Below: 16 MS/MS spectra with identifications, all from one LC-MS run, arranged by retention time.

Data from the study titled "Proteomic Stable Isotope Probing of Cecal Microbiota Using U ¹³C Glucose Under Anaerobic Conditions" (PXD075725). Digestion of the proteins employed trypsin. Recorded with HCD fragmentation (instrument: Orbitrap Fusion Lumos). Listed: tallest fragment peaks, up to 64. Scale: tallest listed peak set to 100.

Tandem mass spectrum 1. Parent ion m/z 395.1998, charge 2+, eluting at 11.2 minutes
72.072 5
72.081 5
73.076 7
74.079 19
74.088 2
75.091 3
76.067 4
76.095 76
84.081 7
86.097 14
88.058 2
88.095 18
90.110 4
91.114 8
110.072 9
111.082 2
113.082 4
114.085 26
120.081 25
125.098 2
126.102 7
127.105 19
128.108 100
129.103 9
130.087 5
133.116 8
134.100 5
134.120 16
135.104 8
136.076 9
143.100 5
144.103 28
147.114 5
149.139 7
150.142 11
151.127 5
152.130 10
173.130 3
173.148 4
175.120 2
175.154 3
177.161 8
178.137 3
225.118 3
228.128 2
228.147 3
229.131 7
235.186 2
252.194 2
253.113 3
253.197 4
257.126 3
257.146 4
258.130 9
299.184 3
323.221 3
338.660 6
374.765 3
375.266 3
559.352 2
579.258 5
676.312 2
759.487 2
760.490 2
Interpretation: LPSGEMR
ID confidence: 85%
Alternative assignments: another sequence or form (15%)
Formula: C32H56N10O11S; Theoretical neutral mass: 788.3851 Da; Matched intensity: 5%
Peaks accounted for: 86.097 (L/I immonium), 175.120 (y1), 338.660 (y6++), 579.258 (y5), 676.312 (y6)

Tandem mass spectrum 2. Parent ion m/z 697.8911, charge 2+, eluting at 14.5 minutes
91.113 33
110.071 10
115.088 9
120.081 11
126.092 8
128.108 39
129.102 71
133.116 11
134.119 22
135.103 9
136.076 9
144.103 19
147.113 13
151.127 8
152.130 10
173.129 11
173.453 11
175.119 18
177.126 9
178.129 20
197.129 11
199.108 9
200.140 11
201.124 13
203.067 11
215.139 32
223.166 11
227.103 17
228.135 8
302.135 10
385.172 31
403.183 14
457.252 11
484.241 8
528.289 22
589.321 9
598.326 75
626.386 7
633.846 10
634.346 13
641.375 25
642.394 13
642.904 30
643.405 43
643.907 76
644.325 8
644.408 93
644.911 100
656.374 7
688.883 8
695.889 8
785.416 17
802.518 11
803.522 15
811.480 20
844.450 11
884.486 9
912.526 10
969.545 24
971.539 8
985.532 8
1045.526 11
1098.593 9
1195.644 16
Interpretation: KAPEGTGIIAGGPAR
ID confidence: 99%
Formula: C60H103N19O19; Theoretical neutral mass: 1393.7678 Da; Matched intensity: 25%
Peaks accounted for: 175.119 (y1), 200.140 (b2), 385.172 (internal-PEGT), 457.252 (y5), 528.289 (y6), 589.321 (y13-H2O++), 598.326 (y13++), 633.846 (y14++), 634.346 (y14++ iso1), 641.375 (y7), 688.883 (precursor-H2O++), 811.480 (y9), 912.526 (y10), 969.545 (y11), 1098.593 (y12), 1195.644 (y13)

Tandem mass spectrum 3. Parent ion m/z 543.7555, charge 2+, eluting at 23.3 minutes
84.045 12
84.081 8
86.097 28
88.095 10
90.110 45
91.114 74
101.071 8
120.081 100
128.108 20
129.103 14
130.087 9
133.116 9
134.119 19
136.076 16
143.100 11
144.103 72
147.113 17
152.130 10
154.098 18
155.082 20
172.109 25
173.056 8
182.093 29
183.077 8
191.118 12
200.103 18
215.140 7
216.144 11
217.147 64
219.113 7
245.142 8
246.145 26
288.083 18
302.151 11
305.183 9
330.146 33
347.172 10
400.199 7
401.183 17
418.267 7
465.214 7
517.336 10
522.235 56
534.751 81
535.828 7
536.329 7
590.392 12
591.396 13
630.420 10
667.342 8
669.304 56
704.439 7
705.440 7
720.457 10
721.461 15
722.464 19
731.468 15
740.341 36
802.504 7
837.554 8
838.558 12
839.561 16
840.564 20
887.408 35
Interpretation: QAFAFGC[+57.0215]GTK
ID confidence: 99%
Formula: C48H71N13O14S; Theoretical neutral mass: 1085.4964 Da; Matched intensity: 46%
Peaks accounted for: 84.045 (Q-NH3 immonium), 84.081 (K-NH3 immonium), 101.071 (a1), 120.081 (F immonium), 129.103 (y1-H2O), 130.087 (y1-NH3), 147.113 (y1), 172.109 (a2), 182.093 (b2-H2O), 183.077 (b2-NH3), 191.118 (internal-AF-CO), 200.103 (b2), 219.113 (internal-AF), 305.183 (y3), 330.146 (b3-NH3), 347.172 (b3), 400.199 (b4-H2O), 401.183 (b4-NH3), 465.214 (y4), 522.235 (y5), 534.751 (precursor-H2O++), 669.304 (y6), 740.341 (y7), 887.408 (y8)

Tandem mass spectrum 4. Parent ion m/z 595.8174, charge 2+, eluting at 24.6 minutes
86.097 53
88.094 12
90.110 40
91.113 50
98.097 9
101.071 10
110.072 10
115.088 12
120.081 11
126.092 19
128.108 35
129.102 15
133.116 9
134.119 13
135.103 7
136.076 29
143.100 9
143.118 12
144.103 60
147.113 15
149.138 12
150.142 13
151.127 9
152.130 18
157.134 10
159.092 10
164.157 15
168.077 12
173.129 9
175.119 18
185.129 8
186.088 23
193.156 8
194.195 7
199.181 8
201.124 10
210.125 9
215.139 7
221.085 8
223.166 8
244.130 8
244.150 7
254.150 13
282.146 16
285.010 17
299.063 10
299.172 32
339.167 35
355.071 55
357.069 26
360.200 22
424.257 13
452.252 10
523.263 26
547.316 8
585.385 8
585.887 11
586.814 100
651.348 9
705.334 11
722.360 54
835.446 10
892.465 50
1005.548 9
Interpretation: QGIGLQAYGQR
ID confidence: 99%
Formula: C51H83N17O16; Theoretical neutral mass: 1189.6204 Da; Matched intensity: 44%
Peaks accounted for: 86.097 (L/I immonium), 101.071 (a1), 136.076 (Y immonium), 168.077 (b2-H2O), 175.119 (y1), 186.088 (b2), 282.146 (b3-NH3), 299.172 (b3), 339.167 (b4-NH3), 360.200 (y3), 452.252 (b5-NH3), 523.263 (y4), 586.814 (precursor-H2O++), 651.348 (b7-NH3), 705.334 (y6-NH3), 722.360 (y6), 835.446 (y7), 892.465 (y8), 1005.548 (y9)

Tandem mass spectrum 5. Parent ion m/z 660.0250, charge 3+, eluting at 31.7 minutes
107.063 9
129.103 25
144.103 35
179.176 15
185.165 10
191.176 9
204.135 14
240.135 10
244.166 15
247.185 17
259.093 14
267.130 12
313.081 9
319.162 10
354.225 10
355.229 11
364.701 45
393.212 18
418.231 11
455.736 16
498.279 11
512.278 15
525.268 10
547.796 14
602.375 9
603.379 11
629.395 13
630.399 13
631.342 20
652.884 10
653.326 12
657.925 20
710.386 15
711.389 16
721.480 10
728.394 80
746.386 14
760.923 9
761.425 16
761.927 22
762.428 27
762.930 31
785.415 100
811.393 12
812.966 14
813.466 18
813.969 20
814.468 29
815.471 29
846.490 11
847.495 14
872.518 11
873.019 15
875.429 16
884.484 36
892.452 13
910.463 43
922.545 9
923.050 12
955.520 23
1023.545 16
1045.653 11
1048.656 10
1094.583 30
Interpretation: EKPQQAEVIAVGPGGVVDGK
ID confidence: 99%
Formula: C86H144N24O29; Theoretical neutral mass: 1977.0531 Da; Matched intensity: 49%
Peaks accounted for: 129.103 (y1-H2O), 204.135 (y2), 240.135 (b2-H2O), 319.162 (y3), 364.701 (y8++), 393.212 (y9++), 418.231 (y4), 455.736 (b8++), 512.278 (b9++), 525.268 (internal-PGGVVD), 547.796 (b10++), 631.342 (y7), 653.326 (internal-PQQAEV), 710.386 (y8-H2O), 728.394 (y8), 785.415 (y9), 811.393 (b7), 884.484 (y10), 892.452 (b8-H2O), 910.463 (b8), 955.520 (y11), 1023.545 (b9), 1094.583 (b10)

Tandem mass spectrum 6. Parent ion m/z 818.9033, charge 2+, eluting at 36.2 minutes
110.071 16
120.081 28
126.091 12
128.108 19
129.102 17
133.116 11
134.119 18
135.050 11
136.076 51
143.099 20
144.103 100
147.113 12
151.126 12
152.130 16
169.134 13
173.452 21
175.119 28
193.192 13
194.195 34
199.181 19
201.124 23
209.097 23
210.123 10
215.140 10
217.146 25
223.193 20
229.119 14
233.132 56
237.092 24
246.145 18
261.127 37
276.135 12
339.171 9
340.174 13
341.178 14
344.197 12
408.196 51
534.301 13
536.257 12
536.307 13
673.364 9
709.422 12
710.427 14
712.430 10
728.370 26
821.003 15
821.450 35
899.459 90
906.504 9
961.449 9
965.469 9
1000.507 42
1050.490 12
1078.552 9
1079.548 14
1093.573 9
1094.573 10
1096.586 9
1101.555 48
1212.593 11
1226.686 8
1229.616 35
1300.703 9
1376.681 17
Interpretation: M[+15.9949]LFQTTPEQEQLR
ID confidence: 99%
Formula: C70H113N19O24S; Theoretical neutral mass: 1635.7927 Da; Matched intensity: 35%
Peaks accounted for: 120.081 (F immonium), 175.119 (y1), 233.132 (a2), 261.127 (b2), 344.197 (b3-CH4SO), 408.196 (b3), 536.257 (b4), 673.364 (y5), 899.459 (y7), 1000.507 (y8), 1101.555 (y9), 1212.593 (y10-NH3), 1229.616 (y10), 1376.681 (y11)

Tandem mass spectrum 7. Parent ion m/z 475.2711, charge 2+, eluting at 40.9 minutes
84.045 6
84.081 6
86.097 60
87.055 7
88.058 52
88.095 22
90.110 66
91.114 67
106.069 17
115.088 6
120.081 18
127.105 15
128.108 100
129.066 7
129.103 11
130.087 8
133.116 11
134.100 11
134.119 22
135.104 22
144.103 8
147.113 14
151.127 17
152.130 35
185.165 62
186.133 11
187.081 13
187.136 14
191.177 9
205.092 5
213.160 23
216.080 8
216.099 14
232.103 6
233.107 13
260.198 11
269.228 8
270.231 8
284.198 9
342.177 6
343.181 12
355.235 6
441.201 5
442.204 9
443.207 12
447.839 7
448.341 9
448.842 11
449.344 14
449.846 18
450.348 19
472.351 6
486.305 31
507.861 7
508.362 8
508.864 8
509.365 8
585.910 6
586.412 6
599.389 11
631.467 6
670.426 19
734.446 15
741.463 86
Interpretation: TNFDVILK
ID confidence: 90%
Formula: C44H72N10O13; Theoretical neutral mass: 948.5280 Da; Matched intensity: 15%
Peaks accounted for: 84.081 (K-NH3 immonium), 86.097 (L/I immonium), 87.055 (N immonium), 120.081 (F immonium), 129.103 (y1-H2O), 130.087 (y1-NH3), 147.113 (y1), 216.099 (b2), 260.198 (y2), 472.351 (y4), 734.446 (y6)

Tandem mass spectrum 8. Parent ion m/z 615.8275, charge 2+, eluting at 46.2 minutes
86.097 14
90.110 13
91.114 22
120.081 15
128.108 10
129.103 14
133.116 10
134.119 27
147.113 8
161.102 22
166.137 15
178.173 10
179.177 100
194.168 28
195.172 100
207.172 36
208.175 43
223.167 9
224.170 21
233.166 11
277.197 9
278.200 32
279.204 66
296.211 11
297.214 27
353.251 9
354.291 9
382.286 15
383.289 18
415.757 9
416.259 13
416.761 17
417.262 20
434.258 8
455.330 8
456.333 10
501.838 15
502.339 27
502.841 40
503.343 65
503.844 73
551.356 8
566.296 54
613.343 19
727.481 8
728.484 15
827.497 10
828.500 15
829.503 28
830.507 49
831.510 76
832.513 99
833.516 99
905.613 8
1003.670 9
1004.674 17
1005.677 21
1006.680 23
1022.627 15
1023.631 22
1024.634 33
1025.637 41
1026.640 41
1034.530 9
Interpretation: VPGLNLDNFNK
ID confidence: 90%
Formula: C55H87N15O17; Theoretical neutral mass: 1229.6404 Da; Matched intensity: 7%
Peaks accounted for: 86.097 (L/I immonium), 120.081 (F immonium), 129.103 (y1-H2O), 147.113 (y1), 566.296 (y10++), 1034.530 (y9)

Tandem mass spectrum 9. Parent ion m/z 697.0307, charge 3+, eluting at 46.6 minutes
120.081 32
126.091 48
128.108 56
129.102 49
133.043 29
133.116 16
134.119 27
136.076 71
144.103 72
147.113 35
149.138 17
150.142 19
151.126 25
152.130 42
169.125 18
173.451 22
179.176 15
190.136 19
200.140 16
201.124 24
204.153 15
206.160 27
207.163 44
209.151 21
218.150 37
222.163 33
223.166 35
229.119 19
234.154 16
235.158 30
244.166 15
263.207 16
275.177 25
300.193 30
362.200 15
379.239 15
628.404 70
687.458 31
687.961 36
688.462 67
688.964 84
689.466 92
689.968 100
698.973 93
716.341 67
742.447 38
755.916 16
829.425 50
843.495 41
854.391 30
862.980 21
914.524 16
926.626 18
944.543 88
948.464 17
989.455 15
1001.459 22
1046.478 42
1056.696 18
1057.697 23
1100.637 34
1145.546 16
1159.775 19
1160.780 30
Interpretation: KANDMGVIC[+57.0215]GVTTNPSLIAK
ID confidence: 99%
Formula: C88H153N25O29S2; Theoretical neutral mass: 2088.0707 Da; Matched intensity: 29%
Peaks accounted for: 129.102 (y1-H2O), 133.043 (C(cam) immonium), 147.113 (y1), 200.140 (b2), 201.124 (y2-NH3), 218.150 (y2), 628.404 (y6), 716.341 (b7), 742.447 (y7), 829.425 (b8), 843.495 (y8), 944.543 (y9), 989.455 (b9), 1046.478 (b10), 1100.637 (y11), 1145.546 (b11)

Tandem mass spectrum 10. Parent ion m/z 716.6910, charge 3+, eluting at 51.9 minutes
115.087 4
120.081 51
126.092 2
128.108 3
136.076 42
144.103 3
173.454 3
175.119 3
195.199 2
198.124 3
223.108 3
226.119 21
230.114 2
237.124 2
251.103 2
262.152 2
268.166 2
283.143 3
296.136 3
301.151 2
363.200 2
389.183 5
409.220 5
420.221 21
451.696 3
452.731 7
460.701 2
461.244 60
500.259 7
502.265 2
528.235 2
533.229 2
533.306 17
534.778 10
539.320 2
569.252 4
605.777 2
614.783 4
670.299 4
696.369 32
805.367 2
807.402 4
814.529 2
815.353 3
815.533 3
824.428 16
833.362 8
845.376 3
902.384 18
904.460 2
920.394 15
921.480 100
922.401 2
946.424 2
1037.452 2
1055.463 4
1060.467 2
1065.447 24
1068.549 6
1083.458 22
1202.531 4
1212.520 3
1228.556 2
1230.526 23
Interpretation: ATLTGLISYPANTESEPNNR
ID confidence: 90%
Formula: C91H146N26O34; Theoretical neutral mass: 2147.0495 Da; Matched intensity: 11%
Peaks accounted for: 136.076 (Y immonium), 175.119 (y1), 268.166 (b3-H2O), 500.259 (y4), 539.320 (b6-H2O), 605.777 (y11-H2O++), 614.783 (y11++), 845.376 (y7), 946.424 (y8), 1060.467 (y9), 1228.556 (y11)

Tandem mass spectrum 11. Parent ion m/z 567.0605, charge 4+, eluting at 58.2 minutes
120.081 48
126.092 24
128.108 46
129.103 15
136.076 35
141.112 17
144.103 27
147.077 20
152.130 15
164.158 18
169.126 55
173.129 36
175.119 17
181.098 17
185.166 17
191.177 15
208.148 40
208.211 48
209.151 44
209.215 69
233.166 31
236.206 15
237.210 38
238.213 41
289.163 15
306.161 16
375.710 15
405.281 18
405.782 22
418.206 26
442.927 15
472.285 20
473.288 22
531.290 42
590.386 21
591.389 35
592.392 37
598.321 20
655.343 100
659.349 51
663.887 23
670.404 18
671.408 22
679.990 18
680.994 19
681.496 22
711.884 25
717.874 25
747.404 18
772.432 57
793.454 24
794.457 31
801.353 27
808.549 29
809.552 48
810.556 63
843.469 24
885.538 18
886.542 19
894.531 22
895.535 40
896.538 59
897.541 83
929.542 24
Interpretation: KPDKDAQLVAENIALQLENR
ID confidence: 90%
Formula: C97H165N29O33; Theoretical neutral mass: 2264.2125 Da; Matched intensity: 22%
Peaks accounted for: 175.119 (y1), 208.148 (b2-H2O), 289.163 (y2), 418.206 (y3), 531.290 (y4), 598.321 (b11++), 655.343 (b6), 659.349 (y5), 711.884 (b13++), 747.404 (b14++), 772.432 (y6), 843.469 (y7)

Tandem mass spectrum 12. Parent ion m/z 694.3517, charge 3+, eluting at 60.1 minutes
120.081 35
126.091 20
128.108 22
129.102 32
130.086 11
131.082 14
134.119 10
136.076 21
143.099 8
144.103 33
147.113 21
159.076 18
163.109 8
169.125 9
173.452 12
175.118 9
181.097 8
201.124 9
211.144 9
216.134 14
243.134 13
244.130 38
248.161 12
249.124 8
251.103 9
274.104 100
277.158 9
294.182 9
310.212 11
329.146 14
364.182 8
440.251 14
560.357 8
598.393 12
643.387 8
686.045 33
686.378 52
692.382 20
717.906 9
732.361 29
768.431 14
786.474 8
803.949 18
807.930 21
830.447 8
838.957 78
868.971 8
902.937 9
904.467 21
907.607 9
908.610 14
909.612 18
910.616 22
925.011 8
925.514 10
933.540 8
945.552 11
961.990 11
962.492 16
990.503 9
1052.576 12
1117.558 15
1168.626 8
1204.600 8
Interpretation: TGDMPLVLHGGTGIPEDMIK
ID confidence: 90%
Formula: C90H149N23O29S2; Theoretical neutral mass: 2080.0333 Da; Matched intensity: 35%
Peaks accounted for: 129.102 (y1-H2O), 130.086 (y1-NH3), 131.082 (a2), 147.113 (y1), 159.076 (b2), 274.104 (b3), 310.212 (internal-PLV), 560.357 (internal-PLVLH), 732.361 (y6), 830.447 (y16-NH3++), 838.957 (y16++), 961.990 (y18++), 962.492 (y18++ iso1), 990.503 (y19++), 1117.558 (y11)

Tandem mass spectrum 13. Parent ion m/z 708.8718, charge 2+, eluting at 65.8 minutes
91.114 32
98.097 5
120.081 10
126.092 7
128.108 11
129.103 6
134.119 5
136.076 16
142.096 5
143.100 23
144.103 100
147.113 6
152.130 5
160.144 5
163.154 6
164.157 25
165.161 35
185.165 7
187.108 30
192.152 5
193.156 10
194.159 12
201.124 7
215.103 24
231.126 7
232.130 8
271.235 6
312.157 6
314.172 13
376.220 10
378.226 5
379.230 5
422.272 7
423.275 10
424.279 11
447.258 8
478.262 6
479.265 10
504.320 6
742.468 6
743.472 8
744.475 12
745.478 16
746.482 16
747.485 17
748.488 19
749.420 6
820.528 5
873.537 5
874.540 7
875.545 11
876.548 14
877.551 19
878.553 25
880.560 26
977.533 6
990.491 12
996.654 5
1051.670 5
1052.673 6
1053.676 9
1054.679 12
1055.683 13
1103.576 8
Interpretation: DVVIDEWLATQK
ID confidence: 90%
Formula: C64H101N15O21; Theoretical neutral mass: 1415.7296 Da; Matched intensity: 14%
Peaks accounted for: 129.103 (y1-H2O), 147.113 (y1), 187.108 (a2), 215.103 (b2), 314.172 (b3), 376.220 (y3), 447.258 (y4), 990.491 (y8), 1103.576 (y9)

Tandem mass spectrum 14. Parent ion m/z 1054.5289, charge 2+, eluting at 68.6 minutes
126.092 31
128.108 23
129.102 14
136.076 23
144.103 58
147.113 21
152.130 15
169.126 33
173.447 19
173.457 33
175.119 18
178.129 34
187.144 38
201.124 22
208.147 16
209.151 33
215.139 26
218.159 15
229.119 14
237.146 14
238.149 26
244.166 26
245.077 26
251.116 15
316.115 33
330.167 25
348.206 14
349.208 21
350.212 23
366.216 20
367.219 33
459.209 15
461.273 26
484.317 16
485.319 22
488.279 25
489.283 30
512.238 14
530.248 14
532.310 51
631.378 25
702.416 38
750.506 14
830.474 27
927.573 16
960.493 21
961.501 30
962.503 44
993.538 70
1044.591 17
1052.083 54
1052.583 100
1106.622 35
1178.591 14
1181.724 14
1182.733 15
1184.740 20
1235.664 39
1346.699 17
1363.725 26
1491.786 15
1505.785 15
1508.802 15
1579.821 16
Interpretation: TLDEASQQEIYQAVANTVK
ID confidence: 99%
Formula: C90H146N24O34; Theoretical neutral mass: 2107.0433 Da; Matched intensity: 35%
Peaks accounted for: 129.102 (y1-H2O), 136.076 (Y immonium), 147.113 (y1), 187.144 (a2), 215.139 (b2), 316.115 (internal-DEA), 330.167 (b3), 459.209 (b4), 461.273 (y4), 512.238 (b5-H2O), 530.248 (b5), 532.310 (y5), 631.378 (y6), 702.416 (y7), 830.474 (y8), 993.538 (y9), 1106.622 (y10), 1235.664 (y11), 1346.699 (y12-NH3), 1363.725 (y12), 1491.786 (y13)

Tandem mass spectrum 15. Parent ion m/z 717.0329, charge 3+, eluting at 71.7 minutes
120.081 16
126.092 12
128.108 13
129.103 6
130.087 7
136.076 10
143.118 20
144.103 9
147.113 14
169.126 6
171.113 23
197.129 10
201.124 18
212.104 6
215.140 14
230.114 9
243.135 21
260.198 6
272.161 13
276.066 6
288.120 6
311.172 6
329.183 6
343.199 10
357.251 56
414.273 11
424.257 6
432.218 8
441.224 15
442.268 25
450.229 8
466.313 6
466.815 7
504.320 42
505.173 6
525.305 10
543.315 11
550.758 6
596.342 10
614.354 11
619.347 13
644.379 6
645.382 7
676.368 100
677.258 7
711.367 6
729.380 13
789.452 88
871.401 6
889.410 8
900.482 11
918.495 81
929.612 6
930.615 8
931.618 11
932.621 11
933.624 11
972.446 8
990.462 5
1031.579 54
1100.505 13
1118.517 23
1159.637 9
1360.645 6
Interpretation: VATGLTADC[+57.0215]TQLEIGDFPLK
ID confidence: 99%
Formula: C94H153N23O32S; Theoretical neutral mass: 2148.0773 Da; Matched intensity: 81%
Peaks accounted for: 120.081 (F immonium), 129.103 (y1-H2O), 130.087 (y1-NH3), 143.118 (a2), 147.113 (y1), 171.113 (b2), 197.129 (internal-LT-H2O), 212.104 (internal-TQ-H2O), 215.140 (internal-LT), 230.114 (internal-TQ), 243.135 (internal-LE), 260.198 (y2), 272.161 (b3), 276.066 (internal-DC[+57.0215]), 288.120 (internal-TAD), 311.172 (b4-H2O), 329.183 (b4), 343.199 (internal-TQL), 357.251 (y3), 414.273 (a5), 424.257 (b5-H2O), 442.268 (b5), 504.320 (y4), 505.173 (internal-DC[+57.0215]TQ), 525.305 (b6-H2O), 543.315 (b6), 596.342 (b7-H2O), 614.354 (b7), 619.347 (y5), 676.368 (y6), 729.380 (b8), 789.452 (y7), 871.401 (b9-H2O), 889.410 (b9), 900.482 (y8-H2O), 918.495 (y8), 972.446 (b10-H2O), 990.462 (b10), 1031.579 (y9), 1100.505 (b11-H2O), 1118.517 (b11), 1159.637 (y10), 1360.645 (b13)

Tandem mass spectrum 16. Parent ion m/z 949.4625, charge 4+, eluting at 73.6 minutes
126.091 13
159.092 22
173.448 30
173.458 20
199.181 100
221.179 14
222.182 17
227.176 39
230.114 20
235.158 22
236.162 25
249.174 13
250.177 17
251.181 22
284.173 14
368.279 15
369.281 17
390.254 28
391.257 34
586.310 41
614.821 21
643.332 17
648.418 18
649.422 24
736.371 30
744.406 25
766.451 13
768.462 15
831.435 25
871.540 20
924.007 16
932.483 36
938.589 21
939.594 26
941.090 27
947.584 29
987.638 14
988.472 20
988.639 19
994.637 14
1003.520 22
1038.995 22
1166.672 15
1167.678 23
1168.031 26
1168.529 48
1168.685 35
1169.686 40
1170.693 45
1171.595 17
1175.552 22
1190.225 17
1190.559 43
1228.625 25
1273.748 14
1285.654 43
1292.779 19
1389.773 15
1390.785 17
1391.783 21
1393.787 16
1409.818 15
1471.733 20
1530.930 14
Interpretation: LITQLFGEHMYISNATGC[+57.0215]SSIWGGPAATSPYTVHK
ID confidence: 90%
Formula: C170H256N44O51S2; Theoretical neutral mass: 3793.8233 Da; Matched intensity: 39%
Peaks accounted for: 159.092 (W immonium), 199.181 (a2), 227.176 (b2), 230.114 (internal-ATG), 284.173 (y2), 586.310 (y11++), 614.821 (y12++), 643.332 (y13++), 736.371 (y14++), 744.406 (y6), 831.435 (y7), 932.483 (y8), 988.472 (y19++), 1003.520 (y9), 1038.995 (y20++), 1190.225 (y33+++), 1190.559 (y33+++ iso1), 1228.625 (y12), 1285.654 (y13), 1471.733 (y14)